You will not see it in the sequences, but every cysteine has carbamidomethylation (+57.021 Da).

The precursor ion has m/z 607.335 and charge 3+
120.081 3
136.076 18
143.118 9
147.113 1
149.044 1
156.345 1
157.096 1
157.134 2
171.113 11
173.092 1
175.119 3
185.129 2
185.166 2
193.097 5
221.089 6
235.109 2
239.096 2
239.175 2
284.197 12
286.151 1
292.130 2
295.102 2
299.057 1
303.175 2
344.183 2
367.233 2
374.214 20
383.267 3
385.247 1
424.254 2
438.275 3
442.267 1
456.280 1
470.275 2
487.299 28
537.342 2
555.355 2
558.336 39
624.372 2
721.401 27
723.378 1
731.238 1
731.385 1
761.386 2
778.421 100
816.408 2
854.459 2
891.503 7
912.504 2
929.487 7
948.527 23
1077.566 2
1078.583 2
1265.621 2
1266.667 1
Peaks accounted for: 778.42 [y7]; 558.34 [y5]; 487.30 [y4]; 721.40 [y6]; 948.53 [y9]; 374.21 [y3]; 136.08 [Imm-Y]; 284.20 [b3]; 171.11 [b2]; 143.12 [a2]; 891.50 [y8]; 929.49 [b10]; 383.27 [b4]; 175.12 [y1]; 303.18 [y2]; 292.13 [internal GYA]; 1077.57 [y10]; 157.13 [internal AI-CO]; 470.28 [y4-NH3]; 624.37 [b7-H2O]; 854.46 [b9-H2O]; 761.39 [y7-NH3]; 537.34 [b6-H2O]; 185.13 [internal AI]; 235.11 [internal YA]; 555.36 [b6]; 385.25 [internal AIVT]; 173.09 [internal TA]; 286.15 [y2-NH3]
Peptide candidates:
1. VAIVTASTEGIGYAIAQR (secure)
Calculated monoisotopic mass: 1818.9840 Da
Explained intensity: 87%
Backbone bonds with an ion: 14 of 17
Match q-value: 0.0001
Source protein: Dehydrogenase/reductase SDR family member 4 (LOC113495821, A0A7E5VQH0)
Residues: 35-52
Observed mass: 1818.983 Da
Residues whose order the peaks leave open: V1-A2, T5-A6, S7-T8

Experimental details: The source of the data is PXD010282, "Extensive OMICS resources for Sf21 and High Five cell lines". The study covers Spodoptera frugiperda and Trichoplusia ni. The sample: strain: High Five; material: cells; extract: tryptic peptides, high pH reversed-phase prefractionated; method: MaxQuant Andromeda peak list, HCD FTMS. Protease for the digest: trypsin. These are deconvoluted peaks, so an ion of higher charge, the precursor included, can appear at its 1+ m/z.